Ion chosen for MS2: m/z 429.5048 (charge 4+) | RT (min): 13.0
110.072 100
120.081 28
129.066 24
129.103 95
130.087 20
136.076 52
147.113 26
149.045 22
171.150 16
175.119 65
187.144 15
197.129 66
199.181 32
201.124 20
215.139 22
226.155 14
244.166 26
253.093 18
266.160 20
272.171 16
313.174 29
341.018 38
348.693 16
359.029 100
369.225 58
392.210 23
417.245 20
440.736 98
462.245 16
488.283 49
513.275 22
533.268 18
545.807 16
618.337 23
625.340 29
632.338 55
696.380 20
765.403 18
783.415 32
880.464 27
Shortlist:
- KKPPGTLLPSAHAIER, probability 0.99
Mods: none
Elemental formula: C77H131N23O21
Bonds covered: 9 of 15
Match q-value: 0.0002
Protein match: Acyl-CoA dehydrogenase family member 10 (ACAD10, Q6JQN1)
Protein positions: 313-328
Organism: Homo sapiens
Order taken from the database: G5-L8, I14-E15
Identified fragments: 110.072 [immonium H] | 129.103 [b2^2] | 175.119 [y1] | 187.144 [int. TL-CO] | 197.129 [int. TL-H2O] | 215.139 [int. TL] | 226.155 [b4^2] | 313.174 [y5^2] | 348.693 [y6^2] | 392.210 [y7^2] | 417.245 [y3] | 440.736 [y8^2] | 488.283 [y4] | 625.340 [y5] | 696.380 [y6] | 765.403 [y7-H2O] | 783.415 [y7] | 880.464 [y8]

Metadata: Sample from Homo sapiens. Experimental condition: strain: HEK293T; material: cells; treatment: bait: NME4. Digested with trypsin. The spectra come from Q Exactive HF, and fragmentation was by HCD.